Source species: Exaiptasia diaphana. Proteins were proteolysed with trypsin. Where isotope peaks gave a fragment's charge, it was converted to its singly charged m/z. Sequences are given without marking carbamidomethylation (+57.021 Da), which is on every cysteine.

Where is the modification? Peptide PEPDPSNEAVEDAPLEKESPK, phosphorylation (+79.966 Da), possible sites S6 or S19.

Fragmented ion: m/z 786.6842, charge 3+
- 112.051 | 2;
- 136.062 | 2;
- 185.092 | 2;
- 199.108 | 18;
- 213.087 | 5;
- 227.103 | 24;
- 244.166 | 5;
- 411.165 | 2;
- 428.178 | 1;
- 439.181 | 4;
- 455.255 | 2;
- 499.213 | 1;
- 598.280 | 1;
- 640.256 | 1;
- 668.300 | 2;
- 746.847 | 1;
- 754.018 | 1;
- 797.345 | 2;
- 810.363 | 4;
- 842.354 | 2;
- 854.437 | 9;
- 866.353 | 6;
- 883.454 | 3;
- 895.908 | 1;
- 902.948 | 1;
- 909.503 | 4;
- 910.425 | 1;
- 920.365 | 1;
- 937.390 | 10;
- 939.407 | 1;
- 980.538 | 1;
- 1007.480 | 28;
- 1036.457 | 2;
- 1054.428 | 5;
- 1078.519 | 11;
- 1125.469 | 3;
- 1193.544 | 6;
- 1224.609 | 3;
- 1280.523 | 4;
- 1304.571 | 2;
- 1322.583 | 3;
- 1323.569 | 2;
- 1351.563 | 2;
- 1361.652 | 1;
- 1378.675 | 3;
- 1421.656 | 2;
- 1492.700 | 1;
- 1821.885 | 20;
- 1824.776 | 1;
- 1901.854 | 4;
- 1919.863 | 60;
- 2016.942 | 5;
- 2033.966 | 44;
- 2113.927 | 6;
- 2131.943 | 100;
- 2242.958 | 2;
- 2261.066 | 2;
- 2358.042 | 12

The assignment to S19 agrees with b9 at 937.390, y8 at 1007.480 and y9 at 1078.519, while the assignment to S6 does not. The modification is placed on S19, which gives PEPDPSNEAVEDAPLEKES[+79.9663]PK.

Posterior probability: 99%
Identified fragments: {"244.166": "y2", "411.165": "y3", "668.300": "y5", "797.345": "y6", "910.425": "y7", "1007.480": "y8", "1078.519": "y9", "1193.544": "y10", "1322.583": "y11", "1421.656": "y12", "1492.700": "y13", "746.847": "y13²⁺", "1919.863": "y17", "2131.943": "y19", "227.103": "b2", "439.181": "b4", "866.353": "b8", "937.390": "b9", "1036.457": "b10", "1280.523": "b12", "1351.563": "b13", "909.503": "y8-H3PO4", "455.255": "y8-H3PO4²⁺", "980.538": "y9-H3PO4", "1224.609": "y11-H3PO4", "1304.571": "y11-H2O", "1821.885": "y17-H3PO4", "1901.854": "y17-H2O", "2033.966": "y19-H3PO4", "2242.958": "y20-H2O", "920.365": "b9-NH3", "199.108": "a2", "1323.569": "a13", "754.018": "prec-H3PO4³⁺", "2358.042": "prec", "185.092": "PS internal", "213.087": "PD internal", "428.178": "PSNE internal", "499.213": "PSNEA internal", "598.280": "PSNEAV internal", "640.256": "PDPSNE internal"}